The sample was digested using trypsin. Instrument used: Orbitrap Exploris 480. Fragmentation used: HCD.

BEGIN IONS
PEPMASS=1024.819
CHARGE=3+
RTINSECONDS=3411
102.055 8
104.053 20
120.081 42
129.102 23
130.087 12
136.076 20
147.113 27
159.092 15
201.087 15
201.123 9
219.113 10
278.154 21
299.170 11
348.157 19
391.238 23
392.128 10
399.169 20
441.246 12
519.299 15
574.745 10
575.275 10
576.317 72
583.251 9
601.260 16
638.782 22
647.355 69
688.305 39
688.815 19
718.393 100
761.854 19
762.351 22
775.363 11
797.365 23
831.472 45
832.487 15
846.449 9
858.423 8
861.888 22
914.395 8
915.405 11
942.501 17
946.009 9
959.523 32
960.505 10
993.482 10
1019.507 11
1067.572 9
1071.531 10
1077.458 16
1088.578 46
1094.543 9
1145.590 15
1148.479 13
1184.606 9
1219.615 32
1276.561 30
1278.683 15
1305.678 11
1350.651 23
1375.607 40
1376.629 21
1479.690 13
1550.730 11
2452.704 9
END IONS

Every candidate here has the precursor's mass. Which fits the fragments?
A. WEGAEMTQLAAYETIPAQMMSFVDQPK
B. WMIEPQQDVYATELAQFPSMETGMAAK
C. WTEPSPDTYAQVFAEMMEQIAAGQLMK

The answer is WTEPSPDTYAQVFAEMMEQIAAGQLMK, option C. Matched b and y ions per candidate: 2 for A, 1 for B and 20 for C.

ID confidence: 90%
Ions assigned: 147.11 -> y1, 278.15 -> y2, 391.24 -> y3, 519.30 -> y4, 576.32 -> y5, 647.36 -> y6, 718.39 -> y7, 831.47 -> y8, 959.52 -> y9, 1088.58 -> y10, 1219.62 -> y11, 1350.65 -> y12, 1479.69 -> y13, 1550.73 -> y14, 601.26 -> b5, 914.40 -> b8, 1077.46 -> b9, 1148.48 -> b10, 1276.56 -> b11, 1375.61 -> b12, 129.10 -> y1-H2O, 130.09 -> y1-NH3, 942.50 -> y9-NH3, 1071.53 -> y10-NH3, 399.17 -> b3-H2O, 583.25 -> b5-H2O, 201.09 -> int(AE), 219.11 -> int(FA), 299.17 -> int(AQV), 348.16 -> int(FAE), 392.13 -> int(EMM), 102.06 -> immonium E, 104.05 -> immonium M, 120.08 -> immonium F, 136.08 -> immonium Y, 159.09 -> immonium W